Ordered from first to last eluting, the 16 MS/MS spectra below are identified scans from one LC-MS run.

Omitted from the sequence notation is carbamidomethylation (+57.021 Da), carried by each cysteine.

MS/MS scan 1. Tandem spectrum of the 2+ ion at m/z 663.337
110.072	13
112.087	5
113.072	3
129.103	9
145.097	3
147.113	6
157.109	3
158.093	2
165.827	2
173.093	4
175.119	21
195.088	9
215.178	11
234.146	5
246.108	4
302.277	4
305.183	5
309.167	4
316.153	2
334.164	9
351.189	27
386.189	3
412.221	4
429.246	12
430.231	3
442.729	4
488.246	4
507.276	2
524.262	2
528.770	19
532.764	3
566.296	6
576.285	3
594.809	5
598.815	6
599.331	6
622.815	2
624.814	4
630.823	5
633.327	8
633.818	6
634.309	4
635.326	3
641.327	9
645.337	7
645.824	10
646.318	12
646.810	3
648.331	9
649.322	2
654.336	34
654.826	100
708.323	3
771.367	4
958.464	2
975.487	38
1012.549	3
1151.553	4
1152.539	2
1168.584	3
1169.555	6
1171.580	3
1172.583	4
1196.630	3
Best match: HGRPGIGSTNSSR
Confidence: high
Molecular formula: C52H88N22O19
Backbone bonds with an ion: 6 of 12
What each peak is: 110.072 [Imm-H], 112.087 [Imm-R-NH3], 157.109 [y(1)-H2O], 158.093 [y(1)-NH3], 175.119 [y(1)], 195.088 [b(2)], 246.108 [int. GST], 334.164 [b(3)-NH3], 351.189 [b(3)], 412.221 [int. PGIGS], 430.231 [b(4)-H2O], 488.246 [y(10)^2], 532.764 [b(11)^2], 566.296 [y(11)^2], 576.285 [b(12)^2], 594.809 [y(12)^2], 654.336 [p-H2O^2], 654.826 [p-NH3^2], 708.323 [y(7)], 958.464 [y(10)-NH3], 975.487 [y(10)], 1151.553 [b(12)], 1171.580 [y(12)-NH3], 1172.583 [y(12)-NH3+i]

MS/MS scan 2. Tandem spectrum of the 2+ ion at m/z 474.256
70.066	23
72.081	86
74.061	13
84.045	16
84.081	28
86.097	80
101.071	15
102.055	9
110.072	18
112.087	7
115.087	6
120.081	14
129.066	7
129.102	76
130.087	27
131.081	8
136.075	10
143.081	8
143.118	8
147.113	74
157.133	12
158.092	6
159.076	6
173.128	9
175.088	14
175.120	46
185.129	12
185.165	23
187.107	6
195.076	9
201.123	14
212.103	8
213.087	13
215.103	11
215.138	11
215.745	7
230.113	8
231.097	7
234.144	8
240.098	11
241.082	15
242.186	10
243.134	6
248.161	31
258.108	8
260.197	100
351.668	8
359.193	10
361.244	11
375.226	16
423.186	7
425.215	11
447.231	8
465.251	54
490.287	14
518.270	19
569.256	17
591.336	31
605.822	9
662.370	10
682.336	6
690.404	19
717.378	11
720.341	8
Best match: QEVTEITK
Confidence: high
Molecular formula: C40H70N10O16
Backbone bonds with an ion: 6 of 7
What each peak is: 72.081 [Imm-V], 74.061 [Imm-T], 84.045 [Imm-E-H2O], 84.081 [Imm-K-NH3], 86.097 [Imm-L/I], 101.071 [a(1)], 102.055 [Imm-E], 129.102 [y(1)-H2O], 130.087 [y(1)-NH3], 147.113 [y(1)], 173.128 [int. VT-CO], 201.123 [int. VT], 213.087 [int. TE-H2O], 215.138 [int. IT], 230.113 [a(2)], 231.097 [int. TE], 240.098 [b(2)-H2O], 241.082 [b(2)-NH3], 243.134 [int. EI], 248.161 [y(2)], 258.108 [b(2)], 361.244 [y(3)], 465.251 [p-H2O^2], 490.287 [y(4)], 569.256 [b(5)-H2O], 591.336 [y(5)], 682.336 [b(6)-H2O], 690.404 [y(6)]

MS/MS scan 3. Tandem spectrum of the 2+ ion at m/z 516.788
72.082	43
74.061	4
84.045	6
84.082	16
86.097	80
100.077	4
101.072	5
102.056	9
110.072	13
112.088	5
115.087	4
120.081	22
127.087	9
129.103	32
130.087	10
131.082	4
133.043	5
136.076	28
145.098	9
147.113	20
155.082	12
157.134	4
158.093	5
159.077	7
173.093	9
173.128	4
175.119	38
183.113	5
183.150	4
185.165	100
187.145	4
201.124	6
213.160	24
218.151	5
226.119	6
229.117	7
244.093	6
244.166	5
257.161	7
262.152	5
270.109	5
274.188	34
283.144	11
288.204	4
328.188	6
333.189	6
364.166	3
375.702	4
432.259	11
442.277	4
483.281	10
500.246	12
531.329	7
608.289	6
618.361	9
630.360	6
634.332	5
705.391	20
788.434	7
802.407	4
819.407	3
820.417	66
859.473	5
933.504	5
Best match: VIDSSVVASR
Confidence: high
Molecular formula: C43H77N13O16
Backbone bonds with an ion: 9 of 9
What each peak is: 72.082 [Imm-V], 86.097 [Imm-L/I], 112.088 [Imm-R-NH3], 131.082 [int. AS-CO], 158.093 [y(1)-NH3], 159.077 [int. AS], 175.119 [y(1)], 185.165 [a(2)], 201.124 [int. ID-CO], 213.160 [b(2)], 229.117 [int. ID], 257.161 [y(5)-H2O^2], 262.152 [y(2)], 328.188 [b(3)], 333.189 [y(3)], 432.259 [y(4)], 531.329 [y(5)], 618.361 [y(6)], 705.391 [y(7)], 802.407 [y(8)-H2O], 820.417 [y(8)], 933.504 [y(9)]

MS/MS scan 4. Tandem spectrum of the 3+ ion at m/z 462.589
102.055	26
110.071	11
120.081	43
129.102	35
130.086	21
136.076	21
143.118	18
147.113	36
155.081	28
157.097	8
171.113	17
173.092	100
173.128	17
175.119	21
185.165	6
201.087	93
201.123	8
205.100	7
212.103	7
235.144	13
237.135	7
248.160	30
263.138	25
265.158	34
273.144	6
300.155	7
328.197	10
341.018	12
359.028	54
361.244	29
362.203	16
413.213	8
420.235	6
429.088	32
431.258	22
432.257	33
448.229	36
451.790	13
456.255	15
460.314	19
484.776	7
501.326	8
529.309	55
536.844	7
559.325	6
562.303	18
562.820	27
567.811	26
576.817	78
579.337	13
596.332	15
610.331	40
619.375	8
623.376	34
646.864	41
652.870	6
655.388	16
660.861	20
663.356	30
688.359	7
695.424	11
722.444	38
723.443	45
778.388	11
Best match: LRDAPGLTMANVK
Confidence: fairly high
Molecular formula: C59H104N18O18S
Backbone bonds with an ion: 6 of 12
What each peak is: 129.102 [y(1)-H2O], 130.086 [y(1)-NH3], 147.113 [y(1)], 273.144 [y(5)-NH3^2], 431.258 [y(4)], 456.255 [b(4)], 562.303 [y(5)], 610.331 [b(6)], 663.356 [y(6)]

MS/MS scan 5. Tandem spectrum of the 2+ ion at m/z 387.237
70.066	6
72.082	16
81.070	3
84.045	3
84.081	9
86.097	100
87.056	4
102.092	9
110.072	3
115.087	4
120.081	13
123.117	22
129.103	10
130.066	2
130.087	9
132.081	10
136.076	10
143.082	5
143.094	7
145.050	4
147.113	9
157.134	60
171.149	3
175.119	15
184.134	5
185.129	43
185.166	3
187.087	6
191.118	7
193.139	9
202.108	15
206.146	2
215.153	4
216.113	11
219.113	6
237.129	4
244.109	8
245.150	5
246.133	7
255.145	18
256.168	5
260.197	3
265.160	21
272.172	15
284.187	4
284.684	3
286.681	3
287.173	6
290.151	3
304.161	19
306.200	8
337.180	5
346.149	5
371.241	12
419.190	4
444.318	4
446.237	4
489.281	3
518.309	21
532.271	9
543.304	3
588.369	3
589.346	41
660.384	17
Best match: LAAFVPR
Confidence: high
Molecular formula: C37H60N10O8
Backbone bonds with an ion: 6 of 6
What each peak is: 70.066 [Imm-P], 72.082 [Imm-V], 86.097 [Imm-L/I], 115.087 [int. AA-CO], 120.081 [Imm-F], 143.082 [int. AA], 157.134 [a(2)], 175.119 [y(1)], 185.129 [b(2)], 191.118 [int. AF-CO], 219.113 [int. AF], 255.145 [y(2)-NH3], 256.168 [b(3)], 272.172 [y(2)], 290.151 [int. AAF], 371.241 [y(3)], 518.309 [y(4)], 589.346 [y(5)], 660.384 [y(6)]

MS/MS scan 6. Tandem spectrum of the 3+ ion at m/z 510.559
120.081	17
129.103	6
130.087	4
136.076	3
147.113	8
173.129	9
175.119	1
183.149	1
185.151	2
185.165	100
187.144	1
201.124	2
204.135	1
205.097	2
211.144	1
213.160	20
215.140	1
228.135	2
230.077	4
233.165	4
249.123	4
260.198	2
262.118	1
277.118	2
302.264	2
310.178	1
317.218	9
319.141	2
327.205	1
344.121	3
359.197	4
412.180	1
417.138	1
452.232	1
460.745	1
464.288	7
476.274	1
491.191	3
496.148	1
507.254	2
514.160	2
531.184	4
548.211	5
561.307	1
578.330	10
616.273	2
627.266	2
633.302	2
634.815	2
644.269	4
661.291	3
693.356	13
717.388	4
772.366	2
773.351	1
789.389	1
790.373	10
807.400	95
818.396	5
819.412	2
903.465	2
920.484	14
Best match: FEFDKYM[Oxidation]NEYK
Confidence: fairly high
Molecular formula: C71H96N14O22S
Backbone bonds with an ion: 3 of 10
What each peak is: 120.081 [Imm-F], 129.103 [y(1)-H2O], 130.087 [y(1)-NH3], 136.076 [Imm-Y], 147.113 [y(1)], 249.123 [a(2)], 277.118 [b(2)], 310.178 [y(2)]
Further peaks fit a co-eluting peptide: VINDNFGIK [z=2] - 213.160 [b(2)], 260.198 [y(2)], 317.218 [y(3)], 327.205 [b(3)], 464.288 [y(4)], 578.330 [y(5)], 693.356 [y(6)], 807.400 [y(7)], 920.484 [y(8)]

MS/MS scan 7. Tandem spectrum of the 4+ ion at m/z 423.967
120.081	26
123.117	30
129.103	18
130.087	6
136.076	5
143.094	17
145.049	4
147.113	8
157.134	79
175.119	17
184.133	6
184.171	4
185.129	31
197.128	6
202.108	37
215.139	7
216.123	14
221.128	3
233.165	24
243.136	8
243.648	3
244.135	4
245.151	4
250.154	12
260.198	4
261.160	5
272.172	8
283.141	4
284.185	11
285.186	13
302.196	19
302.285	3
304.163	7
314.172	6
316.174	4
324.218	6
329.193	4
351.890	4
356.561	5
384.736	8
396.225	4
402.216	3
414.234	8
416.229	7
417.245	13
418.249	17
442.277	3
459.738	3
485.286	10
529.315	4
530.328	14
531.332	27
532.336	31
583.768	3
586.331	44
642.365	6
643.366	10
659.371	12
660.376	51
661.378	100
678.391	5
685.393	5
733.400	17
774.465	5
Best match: GDKIIDDEEFDRLK
Confidence: fairly high
Molecular formula: C73H117N19O27
Backbone bonds with an ion: 5 of 13
What each peak is: 120.081 [Imm-F], 129.103 [y(1)-H2O], 130.087 [y(1)-NH3], 147.113 [y(1)], 260.198 [y(2)], 283.141 [b(3)-H2O], 396.225 [b(4)-H2O], 414.234 [b(4)], 459.738 [y(7)-H2O^2], 583.768 [y(9)^2], 660.376 [y(5)-H2O], 678.391 [y(5)]

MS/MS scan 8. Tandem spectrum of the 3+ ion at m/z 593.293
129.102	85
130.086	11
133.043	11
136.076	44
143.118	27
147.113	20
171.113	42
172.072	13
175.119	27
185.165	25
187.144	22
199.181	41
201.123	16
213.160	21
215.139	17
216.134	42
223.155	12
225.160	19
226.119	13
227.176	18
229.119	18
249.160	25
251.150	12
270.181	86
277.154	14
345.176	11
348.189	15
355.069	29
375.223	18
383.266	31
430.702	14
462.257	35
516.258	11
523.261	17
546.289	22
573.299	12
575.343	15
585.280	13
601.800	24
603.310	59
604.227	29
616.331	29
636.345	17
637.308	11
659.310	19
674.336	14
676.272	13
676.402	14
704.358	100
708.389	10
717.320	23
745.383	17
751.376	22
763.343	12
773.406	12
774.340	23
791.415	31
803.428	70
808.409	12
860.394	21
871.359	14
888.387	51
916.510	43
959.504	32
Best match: KACEDLGNVDTLSKEV
Confidence: fairly high
Molecular formula: C73H124N20O29S
Backbone bonds with an ion: 7 of 15
What each peak is: 133.043 [Imm-C(cam)], 229.119 [y(2)-H2O], 375.223 [y(3)], 462.257 [y(4)], 575.343 [y(5)], 717.320 [b(6)], 773.406 [y(7)-H2O], 774.340 [b(7)], 791.415 [y(7)], 860.394 [a(8)], 871.359 [b(8)-NH3], 888.387 [b(8)]

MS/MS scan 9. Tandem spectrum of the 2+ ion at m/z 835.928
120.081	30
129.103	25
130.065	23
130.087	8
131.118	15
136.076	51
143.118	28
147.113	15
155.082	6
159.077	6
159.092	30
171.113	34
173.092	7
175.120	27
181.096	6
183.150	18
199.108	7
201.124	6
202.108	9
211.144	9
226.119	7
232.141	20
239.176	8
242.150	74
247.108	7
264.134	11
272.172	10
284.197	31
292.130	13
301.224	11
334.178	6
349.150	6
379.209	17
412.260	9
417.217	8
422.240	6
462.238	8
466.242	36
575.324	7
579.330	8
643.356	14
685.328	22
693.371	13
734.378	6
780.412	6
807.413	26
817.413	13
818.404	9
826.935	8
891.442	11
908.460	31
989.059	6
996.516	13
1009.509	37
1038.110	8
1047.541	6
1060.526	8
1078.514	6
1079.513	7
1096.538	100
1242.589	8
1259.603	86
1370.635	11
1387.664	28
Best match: GIIQYSTTNNLSFGR
Confidence: high
Molecular formula: C73H115N21O24
Backbone bonds with an ion: 13 of 14
What each peak is: 120.081 [Imm-F], 136.076 [Imm-Y], 143.118 [a(2)], 171.113 [b(2)], 175.120 [y(1)], 201.124 [int. LS], 232.141 [y(2)], 242.150 [int. IQ], 264.134 [int. QY-CO], 284.197 [b(3)], 292.130 [int. QY], 379.209 [y(3)], 412.260 [b(4)], 462.238 [int. NLSF], 466.242 [y(4)], 575.324 [b(5)], 579.330 [y(5)], 685.328 [y(12)-H2O^2], 693.371 [y(6)], 807.413 [y(7)], 891.442 [y(8)-NH3], 908.460 [y(8)], 1009.509 [y(9)], 1079.513 [y(10)-NH3], 1096.538 [y(10)], 1242.589 [y(11)-NH3], 1259.603 [y(11)], 1370.635 [y(12)-NH3], 1387.664 [y(12)]

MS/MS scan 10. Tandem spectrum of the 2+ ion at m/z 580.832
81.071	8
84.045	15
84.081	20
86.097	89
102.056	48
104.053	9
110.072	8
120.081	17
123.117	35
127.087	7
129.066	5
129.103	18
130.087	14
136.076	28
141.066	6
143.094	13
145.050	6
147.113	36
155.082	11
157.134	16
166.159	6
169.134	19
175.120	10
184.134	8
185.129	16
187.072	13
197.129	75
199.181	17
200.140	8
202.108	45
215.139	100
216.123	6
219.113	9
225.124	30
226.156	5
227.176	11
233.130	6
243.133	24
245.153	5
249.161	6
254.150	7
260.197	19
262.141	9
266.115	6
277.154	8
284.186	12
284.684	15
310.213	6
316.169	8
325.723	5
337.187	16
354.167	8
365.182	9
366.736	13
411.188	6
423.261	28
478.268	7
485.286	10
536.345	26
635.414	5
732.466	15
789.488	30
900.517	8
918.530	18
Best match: ELEGPVLYLK
Confidence: high
Molecular formula: C55H89N11O16
Backbone bonds with an ion: 8 of 9
What each peak is: 84.045 [Imm-E-H2O], 84.081 [Imm-K-NH3], 86.097 [Imm-L/I], 102.056 [a(1)], 127.087 [int. GP-CO], 129.103 [y(1)-H2O], 130.087 [y(1)-NH3], 136.076 [Imm-Y], 147.113 [y(1)], 155.082 [int. GP], 169.134 [int. PV-CO], 187.072 [int. EG], 197.129 [int. PV], 215.139 [a(2)], 225.124 [b(2)-H2O], 243.133 [b(2)], 249.161 [int. LY-CO], 254.150 [int. GPV], 260.197 [y(2)], 277.154 [int. LY], 310.213 [int. PVL], 354.167 [b(3)-H2O], 366.736 [y(6)^2], 411.188 [b(4)-H2O], 423.261 [y(3)], 536.345 [y(4)], 635.414 [y(5)], 732.466 [y(6)], 789.488 [y(7)], 900.517 [y(8)-H2O], 918.530 [y(8)]

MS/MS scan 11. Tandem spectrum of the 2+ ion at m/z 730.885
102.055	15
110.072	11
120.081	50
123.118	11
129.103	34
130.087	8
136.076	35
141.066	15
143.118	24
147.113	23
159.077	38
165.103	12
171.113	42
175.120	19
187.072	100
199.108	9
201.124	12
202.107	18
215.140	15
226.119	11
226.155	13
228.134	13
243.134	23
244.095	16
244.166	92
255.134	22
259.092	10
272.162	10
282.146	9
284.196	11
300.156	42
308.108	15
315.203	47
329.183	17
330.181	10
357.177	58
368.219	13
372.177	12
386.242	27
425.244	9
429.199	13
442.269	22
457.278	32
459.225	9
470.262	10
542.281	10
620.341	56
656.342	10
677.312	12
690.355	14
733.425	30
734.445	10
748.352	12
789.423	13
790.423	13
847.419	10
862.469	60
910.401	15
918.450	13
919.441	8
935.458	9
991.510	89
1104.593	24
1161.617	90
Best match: GEIGLEEIYAAAPK
Confidence: high
Molecular formula: C66H105N15O22
Backbone bonds with an ion: 12 of 13
What each peak is: 102.055 [Imm-E], 129.103 [y(1)-H2O], 130.087 [y(1)-NH3], 136.076 [Imm-Y], 143.118 [int. IG-CO], 147.113 [y(1)], 159.077 [a(2)], 171.113 [int. IG], 187.072 [b(2)], 215.140 [int. EI-CO], 226.155 [y(2)-H2O], 243.134 [int. EI], 244.166 [y(2)], 259.092 [int. EE], 272.162 [a(3)], 282.146 [b(3)-H2O], 284.196 [int. IGL], 300.156 [b(3)], 315.203 [y(3)], 329.183 [a(4)], 357.177 [b(4)], 372.177 [int. LEE], 386.242 [y(4)], 429.199 [int. GLEE], 442.269 [a(5)], 457.278 [y(5)], 470.262 [b(5)], 620.341 [y(6)], 733.425 [y(7)], 862.469 [y(8)], 991.510 [y(9)], 1104.593 [y(10)], 1161.617 [y(11)]

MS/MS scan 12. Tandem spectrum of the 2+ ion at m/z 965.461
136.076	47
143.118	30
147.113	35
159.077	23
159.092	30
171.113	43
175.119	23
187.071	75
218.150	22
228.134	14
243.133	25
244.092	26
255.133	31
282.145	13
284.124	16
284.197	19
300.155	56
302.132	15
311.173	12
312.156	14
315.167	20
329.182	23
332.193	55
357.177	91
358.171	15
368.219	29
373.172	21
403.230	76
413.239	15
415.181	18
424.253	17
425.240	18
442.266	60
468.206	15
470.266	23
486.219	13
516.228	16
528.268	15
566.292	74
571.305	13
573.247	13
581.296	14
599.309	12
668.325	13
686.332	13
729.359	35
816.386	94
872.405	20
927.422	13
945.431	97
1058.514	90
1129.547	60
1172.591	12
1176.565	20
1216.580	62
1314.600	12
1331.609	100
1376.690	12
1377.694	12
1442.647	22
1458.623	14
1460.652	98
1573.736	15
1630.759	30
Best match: GELGLEDSALESYYANAK
Confidence: high
Molecular formula: C84H128N20O32
Backbone bonds with an ion: 16 of 17
What each peak is: 136.076 [Imm-Y], 143.118 [int. LG-CO], 147.113 [y(1)], 159.077 [a(2)], 171.113 [int. LG], 187.071 [b(2)], 218.150 [y(2)], 243.133 [int. EL], 282.145 [b(3)-H2O], 284.197 [int. LGL], 300.155 [b(3)], 315.167 [y(3)-NH3], 329.182 [a(4)], 332.193 [y(3)], 357.177 [b(4)], 403.230 [y(4)], 413.239 [int. ELGL], 415.181 [int. GLED], 566.292 [y(5)], 571.305 [a(6)], 581.296 [b(6)-H2O], 599.309 [b(6)], 729.359 [y(6)], 816.386 [y(7)], 872.405 [b(9)], 927.422 [y(8)-H2O], 945.431 [y(8)], 1058.514 [y(9)], 1129.547 [y(10)], 1216.580 [y(11)], 1331.609 [y(12)], 1442.647 [y(13)-H2O], 1460.652 [y(13)], 1573.736 [y(14)], 1630.759 [y(15)]

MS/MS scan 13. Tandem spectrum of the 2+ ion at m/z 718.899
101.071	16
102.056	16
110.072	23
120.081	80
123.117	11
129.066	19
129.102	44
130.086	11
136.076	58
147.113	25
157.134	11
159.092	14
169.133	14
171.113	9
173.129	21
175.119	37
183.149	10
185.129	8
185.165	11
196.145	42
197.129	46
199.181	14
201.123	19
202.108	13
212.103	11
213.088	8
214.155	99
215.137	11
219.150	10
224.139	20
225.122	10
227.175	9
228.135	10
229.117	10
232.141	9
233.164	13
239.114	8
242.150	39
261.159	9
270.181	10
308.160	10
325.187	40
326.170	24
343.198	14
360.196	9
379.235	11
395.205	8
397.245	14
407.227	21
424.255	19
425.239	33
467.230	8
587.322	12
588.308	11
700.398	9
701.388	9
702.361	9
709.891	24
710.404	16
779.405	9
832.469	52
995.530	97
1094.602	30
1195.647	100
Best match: QITVYLPNIYGR
Confidence: high
Molecular formula: C67H105N17O18
Backbone bonds with an ion: 8 of 11
What each peak is: 101.071 [a(1)], 136.076 [Imm-Y], 173.129 [int. TV-CO], 175.119 [y(1)], 197.129 [int. IT-H2O], 201.123 [int. TV], 212.103 [int. PN], 214.155 [a(2)], 215.137 [int. IT], 224.139 [b(2)-H2O], 225.122 [b(2)-NH3], 228.135 [int. NI], 232.141 [y(2)], 242.150 [b(2)], 325.187 [b(3)-H2O], 326.170 [b(3)-NH3], 343.198 [b(3)], 360.196 [y(6)^2], 395.205 [y(3)], 424.255 [b(4)-H2O], 425.239 [b(4)-NH3], 587.322 [b(5)-H2O], 588.308 [b(5)-NH3], 700.398 [b(6)-H2O], 701.388 [b(6)-NH3], 702.361 [y(6)-NH3], 709.891 [p-H2O^2], 832.469 [y(7)], 995.530 [y(8)], 1094.602 [y(9)], 1195.647 [y(10)]

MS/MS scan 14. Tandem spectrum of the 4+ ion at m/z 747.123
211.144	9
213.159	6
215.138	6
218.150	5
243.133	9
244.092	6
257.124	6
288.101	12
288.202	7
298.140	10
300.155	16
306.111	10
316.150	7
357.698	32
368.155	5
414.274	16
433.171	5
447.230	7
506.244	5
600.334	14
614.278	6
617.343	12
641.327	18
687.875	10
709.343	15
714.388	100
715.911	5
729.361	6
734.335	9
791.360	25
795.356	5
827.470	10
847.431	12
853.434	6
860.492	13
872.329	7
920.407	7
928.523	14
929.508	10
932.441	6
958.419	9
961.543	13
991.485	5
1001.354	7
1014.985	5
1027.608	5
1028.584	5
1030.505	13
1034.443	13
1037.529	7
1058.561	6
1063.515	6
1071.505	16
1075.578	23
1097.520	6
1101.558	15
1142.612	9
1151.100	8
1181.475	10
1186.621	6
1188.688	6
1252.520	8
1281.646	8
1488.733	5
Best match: DALENAAVEAEMEKDKVDVTLPGIQSGR
Confidence: fairly high
Molecular formula: C125H209N35O47S
Backbone bonds with an ion: 10 of 27
What each peak is: 257.124 [int. NAA], 300.155 [b(3)], 357.698 [y(7)^2], 447.230 [y(4)], 614.278 [b(6)], 617.343 [y(6)], 714.388 [y(7)], 827.470 [y(8)], 928.523 [y(9)], 1071.505 [b(20)-NH3^2], 1101.558 [y(20)^2], 1142.612 [y(11)], 1151.100 [y(21)^2], 1186.621 [y(22)^2]
Further peaks fit a co-eluting peptide: ESVIGGFNWAM[Oxidation]NEGPMTEEK [z=3] - 316.150 [b(3)], 506.244 [y(4)], 734.335 [y(6)], 791.360 [y(7)], 920.407 [y(8)], 1034.443 [y(9)], 1181.475 [y(10)], 1252.520 [y(11)]

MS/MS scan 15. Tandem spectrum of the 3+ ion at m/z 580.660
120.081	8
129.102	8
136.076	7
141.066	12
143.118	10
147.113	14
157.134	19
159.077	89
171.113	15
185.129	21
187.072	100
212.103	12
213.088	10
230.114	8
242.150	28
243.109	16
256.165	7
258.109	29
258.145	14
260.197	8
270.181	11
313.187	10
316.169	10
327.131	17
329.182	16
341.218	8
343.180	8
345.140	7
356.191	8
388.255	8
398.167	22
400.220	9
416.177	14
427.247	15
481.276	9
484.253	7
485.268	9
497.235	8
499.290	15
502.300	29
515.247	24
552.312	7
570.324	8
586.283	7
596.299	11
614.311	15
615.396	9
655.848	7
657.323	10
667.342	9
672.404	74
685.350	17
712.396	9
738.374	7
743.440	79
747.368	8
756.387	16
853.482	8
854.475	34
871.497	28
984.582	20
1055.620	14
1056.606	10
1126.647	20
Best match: DAASAVVAALQAGINQIK
Confidence: high
Molecular formula: C75H130N22O25
Backbone bonds with an ion: 15 of 17
What each peak is: 129.102 [y(1)-H2O], 143.118 [int. AV-CO], 147.113 [y(1)], 157.134 [int. AL-CO], 159.077 [a(2)], 171.113 [int. AV], 185.129 [int. AL], 187.072 [b(2)], 230.114 [a(3)], 242.150 [int. LQ], 243.109 [int. NQ], 256.165 [int. AAL], 258.109 [b(3)], 258.145 [int. SAV], 260.197 [y(2)], 270.181 [int. AVV], 313.187 [int. ALQ], 327.131 [b(4)-H2O], 329.182 [int. ASAV], 341.218 [int. AVVA], 345.140 [b(4)], 356.191 [int. INQ], 388.255 [y(3)], 398.167 [b(5)-H2O], 416.177 [b(5)], 485.268 [y(4)-NH3], 497.235 [b(6)-H2O], 502.300 [y(4)], 515.247 [b(6)], 596.299 [b(7)-H2O], 614.311 [b(7)], 667.342 [b(8)-H2O], 672.404 [y(6)], 685.350 [b(8)], 738.374 [b(9)-H2O], 743.440 [y(7)], 756.387 [b(9)], 854.475 [y(8)-NH3], 871.497 [y(8)], 984.582 [y(9)], 1055.620 [y(10)], 1126.647 [y(11)]

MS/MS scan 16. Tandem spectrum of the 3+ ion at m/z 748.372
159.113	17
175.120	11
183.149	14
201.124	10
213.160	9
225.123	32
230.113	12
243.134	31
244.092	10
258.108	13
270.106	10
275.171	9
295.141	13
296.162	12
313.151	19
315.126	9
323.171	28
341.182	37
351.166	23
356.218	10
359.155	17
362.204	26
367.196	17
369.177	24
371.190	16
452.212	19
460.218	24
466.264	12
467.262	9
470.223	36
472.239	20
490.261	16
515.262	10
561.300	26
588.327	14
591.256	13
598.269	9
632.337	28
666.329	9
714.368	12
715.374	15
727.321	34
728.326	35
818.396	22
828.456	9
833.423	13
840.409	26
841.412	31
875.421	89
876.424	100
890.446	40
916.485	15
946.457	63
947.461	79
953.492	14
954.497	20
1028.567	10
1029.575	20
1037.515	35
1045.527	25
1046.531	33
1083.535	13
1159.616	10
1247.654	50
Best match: [Acetyl]-SLYPSQFMPIFGGSTGGWLR
Confidence: fairly high
Molecular formula: C105H151N25O28S
Backbone bonds with an ion: 7 of 19
What each peak is: 175.120 [y(1)], 225.123 [b(2)-H2O], 243.134 [b(2)], 588.327 [y(5)], 833.423 [y(8)], 890.446 [y(9)], 1037.515 [y(10)], 1247.654 [y(12)]

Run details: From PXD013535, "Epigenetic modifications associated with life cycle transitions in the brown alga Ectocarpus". Species of origin: Ectocarpus siliculosus. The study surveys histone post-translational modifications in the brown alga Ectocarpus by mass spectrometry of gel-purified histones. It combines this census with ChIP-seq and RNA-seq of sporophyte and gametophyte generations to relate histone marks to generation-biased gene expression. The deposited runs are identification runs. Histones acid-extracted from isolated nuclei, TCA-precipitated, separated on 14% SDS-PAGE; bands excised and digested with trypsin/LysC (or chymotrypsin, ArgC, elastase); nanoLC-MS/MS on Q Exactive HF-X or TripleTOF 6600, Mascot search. Conditions of this sample: strain: Ec32; material: histones from isolated nuclei; extract: acid-extracted histones, SDS-PAGE gel band, protease digest. The peptides result from digestion with trypsin. The instrument was Q Exactive HF-X, and the fragmentation method was HCD.